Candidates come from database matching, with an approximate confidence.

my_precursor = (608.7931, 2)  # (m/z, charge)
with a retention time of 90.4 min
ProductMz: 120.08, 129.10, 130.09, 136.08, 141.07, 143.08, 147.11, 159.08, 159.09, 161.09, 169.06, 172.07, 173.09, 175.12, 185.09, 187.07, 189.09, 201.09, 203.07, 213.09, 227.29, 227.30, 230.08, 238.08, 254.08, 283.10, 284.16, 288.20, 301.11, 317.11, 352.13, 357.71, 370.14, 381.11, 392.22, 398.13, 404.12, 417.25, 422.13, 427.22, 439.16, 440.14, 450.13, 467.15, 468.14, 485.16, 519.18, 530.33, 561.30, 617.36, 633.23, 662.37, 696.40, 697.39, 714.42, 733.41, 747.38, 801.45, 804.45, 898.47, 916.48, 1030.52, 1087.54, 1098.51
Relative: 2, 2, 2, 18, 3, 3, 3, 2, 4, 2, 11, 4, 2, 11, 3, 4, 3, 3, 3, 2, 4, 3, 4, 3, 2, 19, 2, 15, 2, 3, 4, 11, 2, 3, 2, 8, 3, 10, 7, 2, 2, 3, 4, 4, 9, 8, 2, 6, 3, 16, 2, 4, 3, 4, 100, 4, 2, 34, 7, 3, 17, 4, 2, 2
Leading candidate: EGNDSPSLELR
How sure: 99%
Modified residues: none
Elemental formula: C49H81N15O21
Calculated monoisotopic mass: 1215.5731 Da
Precursor mass error: -1.2 ppm
Explained intensity: 71%
Cleavages seen: 10 of 10
Neutral mass: 1215.572 Da
Cleavage: one end was not made by the enzyme
Residues the ladder does not order: none
Assignments: y1 = 175.12, y2 = 288.20, y3 = 417.25, y4 = 530.33, y5 = 617.36, y6 = 714.42, y6^2 = 357.71, y7 = 801.45, y8 = 916.48, y9 = 1030.52, y10 = 1087.54, b2 = 187.07, b3 = 301.11, y6-H2O = 696.40, y6-NH3 = 697.39, y7-H2O^2 = 392.22, y8-H2O = 898.47, b2-H2O = 169.06, b3-H2O = 283.10, b4-H2O = 398.13, b5-H2O = 485.16, a2 = 159.08, internal-GN = 172.07, internal-SP = 185.09, internal-DS = 203.07, internal-ND = 230.08, internal-NDS = 317.11, internal-PSLE = 427.22

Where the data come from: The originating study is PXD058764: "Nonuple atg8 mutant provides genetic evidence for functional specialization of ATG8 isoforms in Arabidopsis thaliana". Sample organism: Arabidopsis thaliana. Conditions of this sample: strain: Col-0; material: seedlings, 7-day-old; extract: streptavidin pull-down of biotinylated proteins, on-bead trypsin digest. enzyme=trypsin. Mass spectrometer: Orbitrap Exploris 480. Fragmentation method: HCD.